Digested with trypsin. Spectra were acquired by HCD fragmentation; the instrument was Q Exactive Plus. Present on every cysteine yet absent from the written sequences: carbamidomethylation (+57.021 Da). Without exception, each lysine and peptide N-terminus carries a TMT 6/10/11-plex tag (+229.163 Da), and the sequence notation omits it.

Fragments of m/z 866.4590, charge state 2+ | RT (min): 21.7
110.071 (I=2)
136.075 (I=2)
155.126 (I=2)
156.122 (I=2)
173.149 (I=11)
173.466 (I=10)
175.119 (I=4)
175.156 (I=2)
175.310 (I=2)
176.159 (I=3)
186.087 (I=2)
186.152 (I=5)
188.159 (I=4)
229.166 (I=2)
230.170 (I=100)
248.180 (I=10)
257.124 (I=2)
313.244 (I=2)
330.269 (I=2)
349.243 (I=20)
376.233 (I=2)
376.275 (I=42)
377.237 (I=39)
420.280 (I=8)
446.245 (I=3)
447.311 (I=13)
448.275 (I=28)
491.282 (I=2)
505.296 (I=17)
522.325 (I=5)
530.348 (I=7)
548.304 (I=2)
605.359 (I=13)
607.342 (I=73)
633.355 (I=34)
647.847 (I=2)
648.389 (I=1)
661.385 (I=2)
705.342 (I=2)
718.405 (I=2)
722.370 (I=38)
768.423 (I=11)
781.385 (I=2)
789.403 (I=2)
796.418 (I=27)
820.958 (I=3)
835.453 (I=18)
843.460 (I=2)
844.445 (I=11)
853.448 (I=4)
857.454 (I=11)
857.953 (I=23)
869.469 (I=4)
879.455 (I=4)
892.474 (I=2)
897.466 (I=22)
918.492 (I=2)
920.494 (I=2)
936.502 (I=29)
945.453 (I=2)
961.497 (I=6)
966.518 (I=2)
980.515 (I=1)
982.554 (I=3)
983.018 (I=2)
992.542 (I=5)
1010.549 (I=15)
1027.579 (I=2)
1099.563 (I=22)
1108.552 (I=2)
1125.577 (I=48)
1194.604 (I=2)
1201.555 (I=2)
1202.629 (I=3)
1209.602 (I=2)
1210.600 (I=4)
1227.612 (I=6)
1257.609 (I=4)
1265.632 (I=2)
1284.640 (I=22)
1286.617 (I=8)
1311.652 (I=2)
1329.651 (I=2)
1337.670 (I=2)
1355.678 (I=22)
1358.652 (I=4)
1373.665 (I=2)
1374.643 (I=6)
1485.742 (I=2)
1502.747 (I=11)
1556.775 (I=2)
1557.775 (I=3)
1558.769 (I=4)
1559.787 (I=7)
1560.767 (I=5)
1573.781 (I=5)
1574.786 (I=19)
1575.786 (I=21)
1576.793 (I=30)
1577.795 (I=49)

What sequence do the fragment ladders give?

Converting the precursor at m/z 866.4590 (2+) to neutral mass gives 1730.903 Da.

For the y series, read from the C-terminus and start from water plus a proton (19.018):
y1 376.275: +357.257 = K(+229.16)
y2 447.311: +71.036 = A
y3 607.342: +160.031 = C(+57.02)
y4 722.370: +115.028 = D
y5 835.453: +113.083 = L/I
y6 936.502: +101.049 = T
y7 1099.563: +163.061 = Y
y8 1227.612: +128.049 = Q
y9 1284.640: +57.028 = G
y10 1355.678: +71.038 = A
The last y ion falls 376.23 short of MH+, which corresponds to F with the terminal +229.16

b-ion series, N-terminus onward, starting at 1.007 (a proton):
b1 377.237: +376.230 = F with the terminal +229.16
b2 448.275: +71.038 = A
b3 505.296: +57.021 = G
b4 633.355: +128.059 = Q
b5 796.418: +163.063 = Y
b6 897.466: +101.048 = T
b7 1010.549: +113.083 = L/I
b8 1125.577: +115.028 = D
Last b -> MH+ - H2O (whole peptide): 588.32 = a gap of unknown composition

So the match is FAGQYTIDCAK, and its mass works out to 1730.907 Da. Telling L from I takes more than these masses.

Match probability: 99%
Assigned peaks: cleaved tag = 230.17; y3 = 607.34; b8 = 1125.58; y1 = 376.28; b1 = 377.24; y4 = 722.37; b4 = 633.36; y6 = 936.50; b2 = 448.28; b5 = 796.42; precursor-NH3^2 = 857.95; y10 = 1355.68; y9 = 1284.64; b6 = 897.47; y7 = 1099.56; a1 = 349.24; y5 = 835.45; b3 = 505.30; b7 = 1010.55; a4 = 605.36; y2 = 447.31; a5 = 768.42; precursor-H2O^2 = 857.45; a2 = 420.28; y8 = 1227.61; b7-H2O = 992.54; a6 = 869.47; b6-H2O = 879.46; y8-NH3 = 1210.60; a7 = 982.55; imm Y = 136.08; y6-H2O = 918.49; y4-NH3 = 705.34; b8-NH3 = 1108.55; y8-H2O = 1209.60; y10-H2O = 1337.67; AGQ internal = 257.12; GQ internal = 186.09